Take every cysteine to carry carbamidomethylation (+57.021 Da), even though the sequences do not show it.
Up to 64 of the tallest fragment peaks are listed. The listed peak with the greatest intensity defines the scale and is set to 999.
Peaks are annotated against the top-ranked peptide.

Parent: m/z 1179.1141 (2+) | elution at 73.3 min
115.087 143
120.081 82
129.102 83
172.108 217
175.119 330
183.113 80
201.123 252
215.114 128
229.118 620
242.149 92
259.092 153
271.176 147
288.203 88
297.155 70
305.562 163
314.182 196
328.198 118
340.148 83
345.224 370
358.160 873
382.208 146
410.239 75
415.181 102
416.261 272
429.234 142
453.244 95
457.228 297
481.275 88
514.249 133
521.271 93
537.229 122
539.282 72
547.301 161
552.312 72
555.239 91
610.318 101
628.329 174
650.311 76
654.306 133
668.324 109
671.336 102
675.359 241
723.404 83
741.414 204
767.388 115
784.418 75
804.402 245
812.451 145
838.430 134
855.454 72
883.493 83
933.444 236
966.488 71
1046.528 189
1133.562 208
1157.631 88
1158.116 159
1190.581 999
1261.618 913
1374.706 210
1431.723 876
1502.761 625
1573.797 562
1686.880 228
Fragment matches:
175.12	y1
288.20	y2
345.22	y3
416.26	y4
547.30	y5
675.36	y6
804.40	y7
933.44	y8
1046.53	y9
1133.56	y10
1190.58	y11
1261.62	y12
1374.71	y13
1431.72	y14
1502.76	y15
1573.80	y16
1686.88	y17
229.12	b2
358.16	b3
457.23	b4
514.25	b5
671.34	b6
784.42	b7
855.45	b8
271.18	y2-NH3
328.20	y3-NH3
340.15	b3-H2O
654.31	b6-NH3
767.39	b7-NH3
838.43	b8-NH3
966.49	b10-NH3
201.12	a2
429.23	a4
215.11	internal-GR(+0.98)
242.15	internal-AGL
259.09	internal-EE
314.18	internal-VGR(+0.98)
415.18	internal-EEVG
Leading candidate: VEEVGR(+0.98)LAAGLAGSLEEQMAGLR (highly likely, 90%)
PTMs: citrullination on R6; Mass error: +3.4 ppm; Matched intensity: 79%; Bonds covered: 21 of 22; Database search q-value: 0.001; Source protein: Alpha-actinin-3 (Actn3, O88990); Measured neutral mass: 2356.214 Da

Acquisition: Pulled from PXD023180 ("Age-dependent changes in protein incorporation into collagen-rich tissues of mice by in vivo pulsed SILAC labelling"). Species sampled: Mus musculus. Conditions of this sample: treatment: pulsed SILAC heavy lysine diet. The proteins were cleaved with trypsin. Frag. method: HCD.